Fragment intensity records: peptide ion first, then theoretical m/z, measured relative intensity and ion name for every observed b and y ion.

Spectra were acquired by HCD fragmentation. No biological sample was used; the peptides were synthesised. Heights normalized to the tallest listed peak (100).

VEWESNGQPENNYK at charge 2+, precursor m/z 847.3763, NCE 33
1465.634 3% y12
1279.555 9% y11
1150.512 21% y10
1063.480 8% y9
949.437 14% y8
930.395 2% b8
892.416 2% y7
802.337 2% b7
764.357 100% y6
667.305 4% y5
544.240 6% b4
538.262 18% y4
424.219 11% y3
415.198 11% b3
310.176 9% y2
229.118 21% b2
147.113 6% y1

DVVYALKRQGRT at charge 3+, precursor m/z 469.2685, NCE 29
596.352 100% y10++
546.817 67% y9++
465.286 18% y8++
429.767 3% y7++
314.171 3% b3
215.103 20% b2
120.066 2% y1

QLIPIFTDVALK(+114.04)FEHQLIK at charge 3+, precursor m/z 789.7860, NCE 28
1340.769 4% y10
1269.731 2% y9
1156.647 4% y8
1063.604 15% y17++
1007.062 100% y16++
998.039 4% b16++
958.536 6% y15++
934.009 4% b15++
914.509 5% y7
901.994 25% y14++
828.459 4% y13++
638.398 3% y5
501.340 2% y4
355.234 21% b3
260.197 3% y2
242.150 25% b2
147.113 4% y1

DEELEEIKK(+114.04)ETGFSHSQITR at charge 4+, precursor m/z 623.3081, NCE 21
752.879 7% y12++
749.385 100% y18+++
729.852 5% b11++
706.371 76% y17+++
679.328 6% b10++
668.676 72% y16+++
631.810 8% y11++
625.662 32% y15+++
616.246 4% b5
614.806 27% b9++
582.648 13% y14+++
567.289 21% y10++
544.953 12% y13+++
516.765 11% y9++
487.203 8% b4
374.119 30% b3
245.077 43% b2

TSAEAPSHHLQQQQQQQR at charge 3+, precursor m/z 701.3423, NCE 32
1321.672 12% y10
1184.613 9% y9
1071.529 12% y8
1031.490 3% b10
1000.986 11% y17++
957.470 53% y16++
943.470 11% y7
921.951 24% y15++
857.430 65% y14++
821.911 100% y13++
815.412 10% y6
773.385 6% y12++
772.366 8% b14++
729.869 13% y11++
687.353 9% y5
661.340 10% y10++
559.295 6% y4
460.204 5% b5
431.236 5% y3
389.167 11% b4
303.178 4% y2
260.124 6% b3
189.087 22% b2
175.119 7% y1